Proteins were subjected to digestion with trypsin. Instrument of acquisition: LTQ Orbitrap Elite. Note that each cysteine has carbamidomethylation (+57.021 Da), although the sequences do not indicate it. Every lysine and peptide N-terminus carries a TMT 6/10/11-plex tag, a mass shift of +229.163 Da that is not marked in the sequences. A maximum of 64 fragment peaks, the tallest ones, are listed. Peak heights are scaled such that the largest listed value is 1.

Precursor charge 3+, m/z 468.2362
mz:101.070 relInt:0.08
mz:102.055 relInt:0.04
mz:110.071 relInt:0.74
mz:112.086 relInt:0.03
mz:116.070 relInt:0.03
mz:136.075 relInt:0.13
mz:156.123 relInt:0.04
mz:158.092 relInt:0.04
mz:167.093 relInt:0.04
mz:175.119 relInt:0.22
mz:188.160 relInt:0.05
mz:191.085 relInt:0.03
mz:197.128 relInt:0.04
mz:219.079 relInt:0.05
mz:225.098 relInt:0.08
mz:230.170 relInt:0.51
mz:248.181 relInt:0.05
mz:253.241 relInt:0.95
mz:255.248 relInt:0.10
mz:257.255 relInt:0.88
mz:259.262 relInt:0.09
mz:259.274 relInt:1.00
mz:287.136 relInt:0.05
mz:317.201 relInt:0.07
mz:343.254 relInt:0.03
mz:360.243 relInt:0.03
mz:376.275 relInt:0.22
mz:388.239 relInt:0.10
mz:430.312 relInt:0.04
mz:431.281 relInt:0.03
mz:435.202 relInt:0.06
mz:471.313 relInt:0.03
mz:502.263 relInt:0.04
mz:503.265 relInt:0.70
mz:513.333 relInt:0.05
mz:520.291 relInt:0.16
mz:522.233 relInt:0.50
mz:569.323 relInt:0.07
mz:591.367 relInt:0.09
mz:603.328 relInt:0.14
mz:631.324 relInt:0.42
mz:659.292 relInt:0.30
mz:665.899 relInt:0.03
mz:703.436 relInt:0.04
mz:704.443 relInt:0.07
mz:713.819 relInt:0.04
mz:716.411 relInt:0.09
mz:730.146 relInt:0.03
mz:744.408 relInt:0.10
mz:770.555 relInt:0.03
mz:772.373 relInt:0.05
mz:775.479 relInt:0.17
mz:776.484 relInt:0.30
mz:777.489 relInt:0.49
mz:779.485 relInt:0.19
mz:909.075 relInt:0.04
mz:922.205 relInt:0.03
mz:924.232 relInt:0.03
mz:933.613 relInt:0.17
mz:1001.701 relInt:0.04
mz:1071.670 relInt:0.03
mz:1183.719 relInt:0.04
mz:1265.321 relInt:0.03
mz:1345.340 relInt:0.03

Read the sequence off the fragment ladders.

A neutral mass of 1401.687 Da follows from the precursor at m/z 468.2362 with charge 3+.

y ladder, starting at 19.018 for water plus a proton, read from the C-terminus:
y1 175.119: +156.101 = R
y3 435.202: +260.083 = tentatively E + M, order unknown
y4 522.233: +87.031 = S
y5 659.292: +137.059 = H
y6 772.373: +113.081 = L/I
Delta (MH+ - last y): 630.32 = a stretch of undetermined residues

b series, N-terminal residue first, counted from a proton (1.007):
b1 317.201: +316.194 = S with the terminal +229.16
b2 388.239: +71.038 = A
b3 503.265: +115.026 = D
b4 631.324: +128.059 = Q
b5 744.408: +113.084 = L/I

The steps fix SADQLHS[260.083]R, where a mass stands for residues that they leave open. Mass does not tell L from I, so L stands for either.

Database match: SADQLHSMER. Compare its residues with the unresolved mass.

The gap of 260.083 is ME, calculated 260.083.
Total: 1401.687 Da calculated, 1401.687 Da from the precursor.

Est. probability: 0.99
Labelled peaks: 110.071 immonium H | 503.265 b3 | 230.170 cleaved tag | 522.233 y4 | 631.324 b4 | 659.292 y5 | 175.119 y1 | 603.328 a4 | 388.239 b2 | 744.408 b5 | 716.411 a5 | 101.070 immonium Q | 317.201 b1 | 435.202 y3 | 772.373 y6 | 287.136 y2-NH3 | 102.055 immonium E | 158.092 y1-NH3 | 360.243 a2 | 112.086 immonium R-NH3